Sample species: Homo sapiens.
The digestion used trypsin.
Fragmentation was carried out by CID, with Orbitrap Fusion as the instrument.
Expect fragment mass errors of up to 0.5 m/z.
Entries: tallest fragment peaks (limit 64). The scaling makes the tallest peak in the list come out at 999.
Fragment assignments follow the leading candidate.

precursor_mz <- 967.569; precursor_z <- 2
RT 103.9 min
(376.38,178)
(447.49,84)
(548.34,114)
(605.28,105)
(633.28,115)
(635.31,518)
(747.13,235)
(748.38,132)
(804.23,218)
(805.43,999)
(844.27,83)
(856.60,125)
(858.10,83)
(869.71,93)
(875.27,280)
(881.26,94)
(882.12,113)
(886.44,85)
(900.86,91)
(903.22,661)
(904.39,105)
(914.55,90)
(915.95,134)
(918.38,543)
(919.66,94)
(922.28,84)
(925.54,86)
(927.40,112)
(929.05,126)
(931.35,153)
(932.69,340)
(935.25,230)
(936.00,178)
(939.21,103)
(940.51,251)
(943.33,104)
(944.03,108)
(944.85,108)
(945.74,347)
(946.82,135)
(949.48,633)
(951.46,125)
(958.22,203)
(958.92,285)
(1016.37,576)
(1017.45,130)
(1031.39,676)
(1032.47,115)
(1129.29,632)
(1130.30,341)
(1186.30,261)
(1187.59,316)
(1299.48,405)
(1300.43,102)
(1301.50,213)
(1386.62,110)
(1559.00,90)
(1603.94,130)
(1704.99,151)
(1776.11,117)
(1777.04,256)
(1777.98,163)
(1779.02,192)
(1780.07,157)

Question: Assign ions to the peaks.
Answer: 548.34 y(3), 633.28 b(4), 635.31 y(4), 747.13 b(5), 748.38 y(5), 804.23 b(6), 805.43 y(6), 875.27 a(7), 903.22 b(7), 904.39 b(7) iso1, 918.38 y(7), 958.22 parent-18^2, 1016.37 b(8), 1017.45 b(8) iso1, 1031.39 y(8), 1032.47 y(8) iso1, 1129.29 b(9), 1186.30 b(10), 1187.59 y(10), 1299.48 b(11), 1300.43 b(11) iso1, 1301.50 y(11), 1386.62 b(12)

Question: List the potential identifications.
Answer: [TMT6plex]-TSSQNGVLLGISTAK[TMT6plex] - firm, 99%

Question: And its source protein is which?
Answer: Laminin subunit alpha-1 (LAMA1, P25391), residues 2922 to 2936.